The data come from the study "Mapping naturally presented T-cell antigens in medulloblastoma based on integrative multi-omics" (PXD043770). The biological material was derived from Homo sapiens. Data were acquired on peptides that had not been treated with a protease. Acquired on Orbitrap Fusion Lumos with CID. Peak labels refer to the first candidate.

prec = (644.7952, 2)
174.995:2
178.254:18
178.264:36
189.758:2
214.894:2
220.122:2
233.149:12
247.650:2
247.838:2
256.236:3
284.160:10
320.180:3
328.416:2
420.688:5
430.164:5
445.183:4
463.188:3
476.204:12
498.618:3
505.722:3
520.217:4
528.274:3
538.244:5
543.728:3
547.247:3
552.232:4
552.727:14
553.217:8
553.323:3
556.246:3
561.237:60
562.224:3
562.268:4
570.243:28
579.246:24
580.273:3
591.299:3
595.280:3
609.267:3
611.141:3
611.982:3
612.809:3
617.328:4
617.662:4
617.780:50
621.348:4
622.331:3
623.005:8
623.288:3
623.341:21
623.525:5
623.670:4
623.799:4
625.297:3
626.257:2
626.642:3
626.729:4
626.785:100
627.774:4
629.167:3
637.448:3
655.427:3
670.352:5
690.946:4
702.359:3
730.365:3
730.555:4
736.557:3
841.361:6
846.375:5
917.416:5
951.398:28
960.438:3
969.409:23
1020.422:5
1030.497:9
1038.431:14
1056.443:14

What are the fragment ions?
233.15 [y2], 320.18 [y3], 476.20 [b8-H2O++], 520.22 [b9-NH3++], 562.27 [b5-H2O], 570.24 [b10-H2O++], 579.25 [b10++], 580.27 [b5], 595.28 [y5], 841.36 [b7], 846.38 [y7], 917.42 [y8], 951.40 [b8-H2O], 969.41 [b8], 1030.50 [y9], 1038.43 [b9-H2O], 1056.44 [b9]

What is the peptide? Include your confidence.
EEIAHNM(ox)QSTL
Probability correct: 0.99

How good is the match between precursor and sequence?
The expected m/z is 644.7955, making the error -0.5 ppm.

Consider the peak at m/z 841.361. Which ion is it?
The peak at m/z 841.361 belongs to b7, i.e. the first 7 residues (EEIAHNM), charge 1+.

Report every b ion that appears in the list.
b5, b7, b8, b9 and b10.

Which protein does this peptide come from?
Stomatin (STOM, P27105), residues 168 to 178.